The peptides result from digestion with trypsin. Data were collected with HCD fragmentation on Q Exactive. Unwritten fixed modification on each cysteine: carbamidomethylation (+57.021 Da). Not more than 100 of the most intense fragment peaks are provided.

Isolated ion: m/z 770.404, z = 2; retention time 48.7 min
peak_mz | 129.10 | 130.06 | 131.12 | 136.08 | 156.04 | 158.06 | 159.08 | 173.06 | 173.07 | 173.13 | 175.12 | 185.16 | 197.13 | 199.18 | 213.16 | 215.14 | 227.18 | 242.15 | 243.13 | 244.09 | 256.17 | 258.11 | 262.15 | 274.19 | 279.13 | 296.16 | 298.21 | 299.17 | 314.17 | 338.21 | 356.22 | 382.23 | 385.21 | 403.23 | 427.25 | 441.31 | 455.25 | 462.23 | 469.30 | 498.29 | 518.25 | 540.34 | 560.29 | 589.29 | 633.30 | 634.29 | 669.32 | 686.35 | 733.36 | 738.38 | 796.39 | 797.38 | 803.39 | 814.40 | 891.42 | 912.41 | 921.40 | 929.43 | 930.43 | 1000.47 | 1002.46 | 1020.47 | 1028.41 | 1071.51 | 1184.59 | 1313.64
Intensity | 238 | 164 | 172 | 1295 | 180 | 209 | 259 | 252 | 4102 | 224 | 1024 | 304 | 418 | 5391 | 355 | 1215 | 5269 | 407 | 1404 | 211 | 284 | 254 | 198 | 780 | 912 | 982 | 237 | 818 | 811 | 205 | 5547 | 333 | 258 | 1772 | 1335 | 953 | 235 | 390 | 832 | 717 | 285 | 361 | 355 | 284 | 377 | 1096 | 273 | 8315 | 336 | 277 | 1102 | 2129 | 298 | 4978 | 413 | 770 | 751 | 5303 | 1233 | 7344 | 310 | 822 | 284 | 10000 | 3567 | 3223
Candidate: LIEIAADQPADEVR
Confidence: very high
PTMs: none | Elemental formula: C66H110N18O24 | Calculated mass: 1538.7940 Da | Bond coverage: 12 of 13 | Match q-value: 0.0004 | Observed mass: 1538.793 Da
Marked peaks: {"175.12": "y1", "274.19": "y2", "403.23": "y3", "518.25": "y4", "589.29": "y5", "686.35": "y6", "814.40": "y7", "929.43": "y8", "1000.47": "y9", "1071.51": "y10", "1184.59": "y11", "1313.64": "y12", "227.18": "b2", "356.22": "b3", "469.30": "b4", "540.34": "b5", "669.32": "y6-NH3", "796.39": "y7-H2O", "797.38": "y7-NH3", "912.41": "y8-NH3", "338.21": "b3-H2O", "199.18": "a2", "441.31": "a4", "215.14": "int(IE-CO)", "243.13": "int(IE)", "244.09": "int(DQ)", "256.17": "int(IAA)", "258.11": "int(AAD)", "296.16": "int(EIA-H2O)", "314.17": "int(EIA)", "385.21": "int(EIAA)", "427.25": "int(IEIA)"}